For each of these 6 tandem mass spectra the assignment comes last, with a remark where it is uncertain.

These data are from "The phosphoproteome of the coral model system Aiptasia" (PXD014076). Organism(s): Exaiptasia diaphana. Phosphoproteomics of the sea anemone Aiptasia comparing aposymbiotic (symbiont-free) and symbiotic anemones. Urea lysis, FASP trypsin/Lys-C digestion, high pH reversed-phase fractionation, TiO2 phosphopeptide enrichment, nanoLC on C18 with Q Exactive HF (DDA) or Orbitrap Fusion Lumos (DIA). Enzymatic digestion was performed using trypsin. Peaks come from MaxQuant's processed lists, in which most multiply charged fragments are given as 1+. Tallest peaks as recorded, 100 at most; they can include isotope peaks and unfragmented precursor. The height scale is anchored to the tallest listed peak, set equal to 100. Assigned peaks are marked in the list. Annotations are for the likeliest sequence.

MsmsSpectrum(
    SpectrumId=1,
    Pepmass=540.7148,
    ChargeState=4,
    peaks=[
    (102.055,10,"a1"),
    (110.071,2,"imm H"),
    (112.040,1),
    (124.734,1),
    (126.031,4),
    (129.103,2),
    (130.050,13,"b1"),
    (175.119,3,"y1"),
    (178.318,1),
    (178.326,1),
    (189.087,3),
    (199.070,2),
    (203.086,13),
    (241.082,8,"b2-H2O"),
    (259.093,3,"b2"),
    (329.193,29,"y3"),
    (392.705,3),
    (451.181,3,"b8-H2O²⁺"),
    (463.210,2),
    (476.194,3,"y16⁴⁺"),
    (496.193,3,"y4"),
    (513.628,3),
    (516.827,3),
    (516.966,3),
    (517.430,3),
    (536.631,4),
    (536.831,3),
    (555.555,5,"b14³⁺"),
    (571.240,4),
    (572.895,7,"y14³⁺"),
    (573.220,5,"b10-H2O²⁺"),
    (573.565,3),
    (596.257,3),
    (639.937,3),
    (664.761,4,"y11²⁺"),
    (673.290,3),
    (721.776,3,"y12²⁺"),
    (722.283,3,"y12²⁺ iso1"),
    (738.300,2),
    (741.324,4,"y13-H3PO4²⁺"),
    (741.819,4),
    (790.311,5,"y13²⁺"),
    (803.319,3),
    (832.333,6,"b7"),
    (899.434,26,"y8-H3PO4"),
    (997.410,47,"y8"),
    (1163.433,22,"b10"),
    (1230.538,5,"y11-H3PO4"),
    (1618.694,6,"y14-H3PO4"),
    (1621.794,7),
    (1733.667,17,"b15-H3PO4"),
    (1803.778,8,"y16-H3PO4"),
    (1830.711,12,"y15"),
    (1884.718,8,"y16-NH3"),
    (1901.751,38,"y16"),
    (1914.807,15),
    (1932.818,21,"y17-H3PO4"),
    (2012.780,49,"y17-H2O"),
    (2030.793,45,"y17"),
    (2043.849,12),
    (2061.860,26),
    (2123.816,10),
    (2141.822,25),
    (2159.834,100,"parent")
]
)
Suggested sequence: (ac)-SEANHHNSEDTREDS(ph)PGR (prob. 0.98)

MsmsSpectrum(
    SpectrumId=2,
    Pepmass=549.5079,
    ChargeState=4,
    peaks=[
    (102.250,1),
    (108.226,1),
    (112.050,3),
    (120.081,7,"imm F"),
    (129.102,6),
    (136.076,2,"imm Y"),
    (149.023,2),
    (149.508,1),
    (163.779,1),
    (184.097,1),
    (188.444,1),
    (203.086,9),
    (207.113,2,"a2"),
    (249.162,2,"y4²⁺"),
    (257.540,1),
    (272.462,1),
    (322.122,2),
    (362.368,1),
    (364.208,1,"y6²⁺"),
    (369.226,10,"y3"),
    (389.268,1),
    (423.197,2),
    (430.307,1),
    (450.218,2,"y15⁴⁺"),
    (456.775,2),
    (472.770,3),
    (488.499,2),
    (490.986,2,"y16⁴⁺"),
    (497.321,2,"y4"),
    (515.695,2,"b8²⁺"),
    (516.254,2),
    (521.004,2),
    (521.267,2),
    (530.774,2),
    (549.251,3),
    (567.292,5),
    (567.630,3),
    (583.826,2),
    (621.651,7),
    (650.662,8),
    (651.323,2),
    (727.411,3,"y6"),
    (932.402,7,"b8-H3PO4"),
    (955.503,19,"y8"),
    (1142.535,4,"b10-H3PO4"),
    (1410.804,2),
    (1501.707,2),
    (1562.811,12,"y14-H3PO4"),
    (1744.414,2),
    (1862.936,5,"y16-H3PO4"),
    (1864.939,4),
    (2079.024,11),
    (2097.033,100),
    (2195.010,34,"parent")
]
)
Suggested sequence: FSYHGS(ph)RDPIPMTEKPPR (prob. 0.75) or FS(ph)YHGSRDPIPMTEKPPR (prob. 0.15)
Localization is not certain.

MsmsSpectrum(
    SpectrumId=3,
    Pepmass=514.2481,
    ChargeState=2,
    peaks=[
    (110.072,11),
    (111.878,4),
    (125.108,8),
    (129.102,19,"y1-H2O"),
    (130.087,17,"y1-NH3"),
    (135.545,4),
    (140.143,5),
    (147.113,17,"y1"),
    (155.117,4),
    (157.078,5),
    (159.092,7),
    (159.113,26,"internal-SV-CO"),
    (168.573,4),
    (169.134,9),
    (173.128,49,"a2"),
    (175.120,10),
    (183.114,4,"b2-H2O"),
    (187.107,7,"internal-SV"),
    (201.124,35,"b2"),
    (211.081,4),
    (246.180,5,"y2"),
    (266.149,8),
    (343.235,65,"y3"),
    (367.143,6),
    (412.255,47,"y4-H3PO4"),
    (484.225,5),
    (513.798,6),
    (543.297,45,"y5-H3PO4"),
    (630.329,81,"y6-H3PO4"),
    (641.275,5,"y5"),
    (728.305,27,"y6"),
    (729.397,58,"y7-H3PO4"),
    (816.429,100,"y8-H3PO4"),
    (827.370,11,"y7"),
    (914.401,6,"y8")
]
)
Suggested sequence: LSVSMS(ph)PVK (prob. 0.99)

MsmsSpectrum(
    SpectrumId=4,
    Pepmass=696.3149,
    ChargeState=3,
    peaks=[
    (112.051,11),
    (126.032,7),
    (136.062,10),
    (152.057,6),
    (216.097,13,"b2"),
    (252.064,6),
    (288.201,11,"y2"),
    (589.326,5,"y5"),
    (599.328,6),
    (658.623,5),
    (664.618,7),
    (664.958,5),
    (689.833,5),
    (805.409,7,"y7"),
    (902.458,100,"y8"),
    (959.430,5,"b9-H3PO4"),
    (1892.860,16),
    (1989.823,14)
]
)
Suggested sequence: SQS(ph)TKEQTSQPSESVDLR (prob. 0.30) or SQSTKEQTS(ph)QPSESVDLR (prob. 0.25) or SQSTKEQT(ph)SQPSESVDLR (prob. 0.15) or SQST(ph)KEQTSQPSESVDLR (prob. 0.15)
Localization is not certain.

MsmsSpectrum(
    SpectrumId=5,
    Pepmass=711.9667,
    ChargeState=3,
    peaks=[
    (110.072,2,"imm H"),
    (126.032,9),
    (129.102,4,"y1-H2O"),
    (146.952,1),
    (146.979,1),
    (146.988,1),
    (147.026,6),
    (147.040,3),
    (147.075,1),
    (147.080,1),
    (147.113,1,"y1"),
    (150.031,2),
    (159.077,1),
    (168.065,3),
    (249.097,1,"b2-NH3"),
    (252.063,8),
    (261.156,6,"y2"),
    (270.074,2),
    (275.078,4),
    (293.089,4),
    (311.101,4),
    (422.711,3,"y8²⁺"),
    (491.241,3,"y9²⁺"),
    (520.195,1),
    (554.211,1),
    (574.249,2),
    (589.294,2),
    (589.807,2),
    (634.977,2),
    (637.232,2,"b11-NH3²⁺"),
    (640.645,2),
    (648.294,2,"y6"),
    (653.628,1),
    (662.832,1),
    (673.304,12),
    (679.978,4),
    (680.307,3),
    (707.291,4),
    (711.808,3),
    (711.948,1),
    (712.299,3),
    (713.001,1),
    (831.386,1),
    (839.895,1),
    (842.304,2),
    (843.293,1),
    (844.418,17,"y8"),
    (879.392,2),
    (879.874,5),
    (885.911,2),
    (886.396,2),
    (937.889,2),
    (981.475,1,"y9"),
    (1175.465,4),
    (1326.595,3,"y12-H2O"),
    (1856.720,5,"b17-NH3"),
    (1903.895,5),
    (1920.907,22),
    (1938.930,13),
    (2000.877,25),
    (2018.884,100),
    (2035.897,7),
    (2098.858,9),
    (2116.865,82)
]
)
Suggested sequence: QHGSGRS(ph)S(ph)PVHPVSGQDNK (prob. 0.40) or QHGS(ph)GRSS(ph)PVHPVSGQDNK (prob. 0.35) or QHGS(ph)GRS(ph)SPVHPVSGQDNK (prob. 0.10)
Localization is not certain.

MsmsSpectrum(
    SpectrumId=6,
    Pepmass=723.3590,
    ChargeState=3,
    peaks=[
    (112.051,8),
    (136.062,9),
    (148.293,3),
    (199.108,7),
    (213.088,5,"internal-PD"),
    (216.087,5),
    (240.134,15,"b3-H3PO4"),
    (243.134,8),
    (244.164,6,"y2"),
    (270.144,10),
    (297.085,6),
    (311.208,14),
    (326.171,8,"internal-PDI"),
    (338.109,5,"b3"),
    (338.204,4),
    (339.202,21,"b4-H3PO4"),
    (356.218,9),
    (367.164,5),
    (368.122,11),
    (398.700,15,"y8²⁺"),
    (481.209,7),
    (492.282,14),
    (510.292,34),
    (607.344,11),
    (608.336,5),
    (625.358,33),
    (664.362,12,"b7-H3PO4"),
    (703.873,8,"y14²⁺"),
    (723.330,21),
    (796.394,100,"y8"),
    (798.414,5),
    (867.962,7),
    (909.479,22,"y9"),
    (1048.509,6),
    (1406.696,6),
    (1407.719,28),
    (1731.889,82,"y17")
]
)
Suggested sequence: LGS(ph)VPDIPAESLLPSSGHSPK (prob. 0.90)